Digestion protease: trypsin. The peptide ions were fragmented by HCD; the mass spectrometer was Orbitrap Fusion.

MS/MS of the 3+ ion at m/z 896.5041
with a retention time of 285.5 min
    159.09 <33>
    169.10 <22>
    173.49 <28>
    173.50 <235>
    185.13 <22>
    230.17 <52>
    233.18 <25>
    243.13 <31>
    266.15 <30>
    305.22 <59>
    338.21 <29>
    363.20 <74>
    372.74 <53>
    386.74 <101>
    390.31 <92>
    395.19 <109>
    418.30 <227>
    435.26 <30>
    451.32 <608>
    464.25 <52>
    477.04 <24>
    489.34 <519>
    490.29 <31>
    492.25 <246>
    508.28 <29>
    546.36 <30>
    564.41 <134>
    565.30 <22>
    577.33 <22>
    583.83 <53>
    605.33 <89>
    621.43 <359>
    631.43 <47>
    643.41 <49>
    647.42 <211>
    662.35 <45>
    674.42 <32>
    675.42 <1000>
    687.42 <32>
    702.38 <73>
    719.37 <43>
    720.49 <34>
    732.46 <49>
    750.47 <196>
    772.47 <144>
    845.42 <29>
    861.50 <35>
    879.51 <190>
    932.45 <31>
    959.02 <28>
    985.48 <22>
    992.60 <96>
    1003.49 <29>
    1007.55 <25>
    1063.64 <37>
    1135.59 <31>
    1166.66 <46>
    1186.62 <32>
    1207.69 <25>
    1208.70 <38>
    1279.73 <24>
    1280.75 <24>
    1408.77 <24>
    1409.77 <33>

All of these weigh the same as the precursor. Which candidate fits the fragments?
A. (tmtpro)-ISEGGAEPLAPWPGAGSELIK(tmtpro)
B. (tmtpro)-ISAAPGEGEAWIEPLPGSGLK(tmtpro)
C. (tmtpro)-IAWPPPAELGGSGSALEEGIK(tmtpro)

Selected: C, (tmtpro)-IAWPPPAELGGSGSALEEGIK(tmtpro).

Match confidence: secure
Assigned peaks: immonium W = 159.09 | internal-PA = 169.10 | internal-AL = 185.13 | internal-EL = 243.13 | internal-PPA = 266.15 | whole tag = 305.22 | internal-PPPA = 363.20 | a1 = 390.31 | internal-PPAE = 395.19 | b1 = 418.30 | y1 = 451.32 | b2 = 489.34 | internal-PPPAE = 492.25 | internal-PPAEL = 508.28 | y2 = 564.41 | internal-PPAELG = 565.30 | internal-PPPAEL = 605.33 | y3 = 621.43 | a3 = 647.42 | b3 = 675.42 | y4-H2O = 732.46 | y4 = 750.47 | b4 = 772.47 | y5-H2O = 861.50 | y5 = 879.51 | y6 = 992.60 | y7 = 1063.64 | b8 = 1166.66 | y9 = 1207.69 | y12 = 1408.77 | y12 isotope = 1409.77